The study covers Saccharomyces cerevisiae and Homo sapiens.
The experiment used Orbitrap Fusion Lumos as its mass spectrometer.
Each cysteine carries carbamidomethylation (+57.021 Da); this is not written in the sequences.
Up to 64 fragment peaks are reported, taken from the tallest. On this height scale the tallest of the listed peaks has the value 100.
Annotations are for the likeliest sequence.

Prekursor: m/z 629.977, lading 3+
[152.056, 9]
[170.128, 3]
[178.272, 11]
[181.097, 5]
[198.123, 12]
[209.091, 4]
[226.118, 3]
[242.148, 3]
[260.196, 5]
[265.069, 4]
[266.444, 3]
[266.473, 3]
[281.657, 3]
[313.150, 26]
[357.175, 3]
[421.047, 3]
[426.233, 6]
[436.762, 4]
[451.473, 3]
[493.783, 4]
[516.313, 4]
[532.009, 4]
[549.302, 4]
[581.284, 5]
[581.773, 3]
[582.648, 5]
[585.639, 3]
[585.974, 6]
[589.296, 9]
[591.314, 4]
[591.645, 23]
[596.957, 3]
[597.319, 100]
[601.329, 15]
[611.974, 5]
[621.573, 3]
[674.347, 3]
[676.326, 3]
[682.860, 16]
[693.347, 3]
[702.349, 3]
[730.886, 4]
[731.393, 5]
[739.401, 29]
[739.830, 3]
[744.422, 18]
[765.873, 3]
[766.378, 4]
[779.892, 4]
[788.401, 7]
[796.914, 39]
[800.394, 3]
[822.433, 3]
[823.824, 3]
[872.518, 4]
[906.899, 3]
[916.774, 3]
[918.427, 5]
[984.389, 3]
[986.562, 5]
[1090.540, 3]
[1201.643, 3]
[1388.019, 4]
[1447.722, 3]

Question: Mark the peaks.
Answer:
ion	m/z
b2-98	198.12
internal-LQ	242.15
y2	260.20
b3-98	313.15
internal-DLQ	357.18
b4-98	426.23
y7(2+)	436.76
y8(2+)	493.78
y4	516.31
y9-17(2+)	549.30
b10-98(2+)	581.28
b5-98	589.30
precursor-98(3+)	597.32
y10(2+)	601.33
y11-17(2+)	674.35
b6-98	676.33
y11(2+)	682.86
y12-17(2+)	730.89
y12-17(2+)+i	731.39
y12(2+)	739.40
y6	744.42
b13-98(2+)	765.87
b13-98(2+)+i	766.38
y13-17(2+)	788.40
y13(2+)	796.91
y7	872.52
b8-98	918.43
y8	986.56
y10	1201.64

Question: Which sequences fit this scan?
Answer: S[+79.9663]KDLYSQNKDLQQLK (confidence 99%)

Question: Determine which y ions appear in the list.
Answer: y2, y4, y6, y7, y8, y10, y11, y12 and y13.

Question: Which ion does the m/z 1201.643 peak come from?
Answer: The ion at m/z 1201.643 is y10, corresponding to the last 10 residues (SQNKDLQQLK), charge 1+.

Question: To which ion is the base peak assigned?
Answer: Identity of m/z 597.319: precursor-98(3+) - the whole peptide after loss of phosphoric acid.